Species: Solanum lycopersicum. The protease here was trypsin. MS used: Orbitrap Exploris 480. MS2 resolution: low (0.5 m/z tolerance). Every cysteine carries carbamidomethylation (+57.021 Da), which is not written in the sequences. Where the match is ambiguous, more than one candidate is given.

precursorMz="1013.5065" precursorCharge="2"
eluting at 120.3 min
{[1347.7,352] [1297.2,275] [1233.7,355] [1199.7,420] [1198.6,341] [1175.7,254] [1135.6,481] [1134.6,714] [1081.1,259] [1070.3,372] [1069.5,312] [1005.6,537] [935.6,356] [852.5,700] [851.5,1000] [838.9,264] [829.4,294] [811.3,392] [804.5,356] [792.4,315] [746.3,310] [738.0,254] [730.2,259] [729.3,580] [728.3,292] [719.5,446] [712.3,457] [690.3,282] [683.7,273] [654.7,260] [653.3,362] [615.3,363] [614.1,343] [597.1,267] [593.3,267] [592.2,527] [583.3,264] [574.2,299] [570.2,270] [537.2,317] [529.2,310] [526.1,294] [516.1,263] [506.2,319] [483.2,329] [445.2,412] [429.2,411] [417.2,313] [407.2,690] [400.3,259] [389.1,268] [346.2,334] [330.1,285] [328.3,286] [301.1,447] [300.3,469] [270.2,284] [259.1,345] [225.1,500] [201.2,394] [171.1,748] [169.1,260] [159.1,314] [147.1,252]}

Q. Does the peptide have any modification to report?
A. The answer is yes: oxidation on M10.

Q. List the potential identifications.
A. {"VAEEWNVEAM(ox)PTFVFIK": "secure"}

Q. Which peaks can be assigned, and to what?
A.
  851.5 y7
  171.1 b2
  852.5 y7+i
  407.2 y3
  729.3 b6
  300.3 b3
  712.3 b6-NH3
  429.2 b4
  615.3 b5
  653.3 y5
  1198.6 y10
  506.2 y4
  159.1 immonium W
  1069.5 y9
  597.1 b5-H2O
  730.2 b6+i
  147.1 y1

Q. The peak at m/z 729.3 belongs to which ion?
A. The ion b6 gives the peak at m/z 729.3; it corresponds to the first 6 residues (VAEEWN), charge 1+.

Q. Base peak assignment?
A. m/z 851.5 is due to y7, that is, the last 7 residues (PTFVFIK), charge 1+.

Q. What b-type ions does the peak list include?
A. b2, b3, b4, b5 and b6.